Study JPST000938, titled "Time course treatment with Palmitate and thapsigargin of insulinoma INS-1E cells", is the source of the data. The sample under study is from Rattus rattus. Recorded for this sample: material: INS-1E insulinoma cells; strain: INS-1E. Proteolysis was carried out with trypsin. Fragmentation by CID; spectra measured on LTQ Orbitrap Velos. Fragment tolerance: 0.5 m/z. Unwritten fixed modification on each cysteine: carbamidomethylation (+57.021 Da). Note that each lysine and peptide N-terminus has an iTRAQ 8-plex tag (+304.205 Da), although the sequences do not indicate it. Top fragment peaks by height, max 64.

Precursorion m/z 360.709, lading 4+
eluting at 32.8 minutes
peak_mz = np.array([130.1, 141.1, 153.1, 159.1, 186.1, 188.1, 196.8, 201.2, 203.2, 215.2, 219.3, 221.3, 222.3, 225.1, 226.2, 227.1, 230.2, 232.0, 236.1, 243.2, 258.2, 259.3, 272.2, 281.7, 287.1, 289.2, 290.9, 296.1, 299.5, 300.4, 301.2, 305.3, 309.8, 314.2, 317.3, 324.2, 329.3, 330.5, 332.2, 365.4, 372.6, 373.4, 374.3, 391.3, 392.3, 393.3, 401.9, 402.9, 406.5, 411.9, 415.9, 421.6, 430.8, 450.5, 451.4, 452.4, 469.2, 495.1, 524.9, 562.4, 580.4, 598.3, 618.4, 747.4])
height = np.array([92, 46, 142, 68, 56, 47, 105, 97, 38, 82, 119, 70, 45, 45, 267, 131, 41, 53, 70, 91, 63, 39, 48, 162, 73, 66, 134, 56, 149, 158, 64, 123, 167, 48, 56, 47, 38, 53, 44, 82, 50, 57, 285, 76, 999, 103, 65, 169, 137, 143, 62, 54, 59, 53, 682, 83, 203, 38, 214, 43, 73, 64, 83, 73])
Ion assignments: y1+ at 451.4; y1++ at 226.2; y2+ at 580.4; y2++ at 290.9; y4++ at 411.9; y6++ at 524.9; b1+ at 392.3; b3+ at 618.4; b4+ at 747.4; b4++ at 374.3; y2-H2O+ at 562.4; y4-H2O++ at 402.9; b4-H2O++ at 365.4; b1+ M+1 at 393.3; y1+ M+1 at 452.4
Candidate: SPEELEK
Probability: 0.70
Other possibilities: SPEEIEK (0.25)
Neutral mass: 1438.807 Da